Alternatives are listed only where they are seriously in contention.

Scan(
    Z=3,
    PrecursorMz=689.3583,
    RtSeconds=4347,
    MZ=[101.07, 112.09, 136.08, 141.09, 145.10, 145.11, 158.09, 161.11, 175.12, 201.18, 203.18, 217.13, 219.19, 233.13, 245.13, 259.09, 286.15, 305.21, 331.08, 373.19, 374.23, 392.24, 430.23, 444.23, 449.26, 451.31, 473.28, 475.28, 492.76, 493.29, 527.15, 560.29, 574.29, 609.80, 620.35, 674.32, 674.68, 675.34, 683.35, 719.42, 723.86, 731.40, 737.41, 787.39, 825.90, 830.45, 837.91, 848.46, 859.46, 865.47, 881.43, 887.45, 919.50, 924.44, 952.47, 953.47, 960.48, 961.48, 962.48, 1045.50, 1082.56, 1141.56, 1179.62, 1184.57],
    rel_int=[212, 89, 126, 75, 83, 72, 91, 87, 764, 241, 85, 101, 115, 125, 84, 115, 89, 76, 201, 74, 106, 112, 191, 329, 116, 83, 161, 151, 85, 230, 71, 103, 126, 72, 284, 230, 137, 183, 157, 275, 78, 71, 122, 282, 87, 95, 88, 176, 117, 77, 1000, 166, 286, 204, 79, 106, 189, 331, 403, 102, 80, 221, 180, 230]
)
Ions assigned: nothing assigned
Plausible peptides: no confident match
Observed mass: 2065.053 Da

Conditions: The sample derives from Triticum aestivum. Recorded for this sample: strain: near-isogenic line pair qDSI.4B.1-8; material: flag leaf; time: 7 days after anthesis; fraction: 8. The protein sample was treated with trypsin for digestion. Data acquired on Q Exactive HF.